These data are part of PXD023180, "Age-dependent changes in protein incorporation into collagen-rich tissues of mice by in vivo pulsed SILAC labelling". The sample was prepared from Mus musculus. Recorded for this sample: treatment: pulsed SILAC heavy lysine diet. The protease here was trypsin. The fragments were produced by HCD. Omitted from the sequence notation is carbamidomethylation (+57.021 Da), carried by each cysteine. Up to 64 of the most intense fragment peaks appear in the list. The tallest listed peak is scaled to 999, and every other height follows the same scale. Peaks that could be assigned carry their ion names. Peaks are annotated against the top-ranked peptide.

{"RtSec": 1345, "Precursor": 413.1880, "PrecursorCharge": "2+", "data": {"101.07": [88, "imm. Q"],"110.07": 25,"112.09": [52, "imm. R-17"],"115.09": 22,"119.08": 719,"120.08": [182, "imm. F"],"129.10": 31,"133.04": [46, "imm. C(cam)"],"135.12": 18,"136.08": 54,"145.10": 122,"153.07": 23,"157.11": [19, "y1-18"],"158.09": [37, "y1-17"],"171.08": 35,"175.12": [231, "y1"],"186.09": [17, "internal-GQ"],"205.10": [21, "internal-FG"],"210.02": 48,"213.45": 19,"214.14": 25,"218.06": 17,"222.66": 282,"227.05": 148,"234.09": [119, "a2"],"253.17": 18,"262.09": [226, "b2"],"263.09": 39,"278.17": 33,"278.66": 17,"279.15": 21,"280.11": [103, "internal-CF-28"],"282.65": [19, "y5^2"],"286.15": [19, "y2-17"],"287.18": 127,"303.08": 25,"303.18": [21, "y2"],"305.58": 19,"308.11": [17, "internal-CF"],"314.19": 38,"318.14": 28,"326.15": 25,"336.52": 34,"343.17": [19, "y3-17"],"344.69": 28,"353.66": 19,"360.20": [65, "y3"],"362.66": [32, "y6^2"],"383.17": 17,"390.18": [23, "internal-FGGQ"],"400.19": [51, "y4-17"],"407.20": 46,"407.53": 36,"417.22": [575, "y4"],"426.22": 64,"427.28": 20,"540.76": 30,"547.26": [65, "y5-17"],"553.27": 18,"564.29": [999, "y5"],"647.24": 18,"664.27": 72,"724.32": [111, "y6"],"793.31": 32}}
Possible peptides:
1. TCFGGQR (prob. 0.99)
Precursor mass error: +1.8 ppm | Intensity explained: 57% | Bond coverage: 6 of 6 | Source protein: Fibronectin (Fn1, P11276) | Cleavage: one end was not made by the enzyme | Residues whose order the peaks leave open: none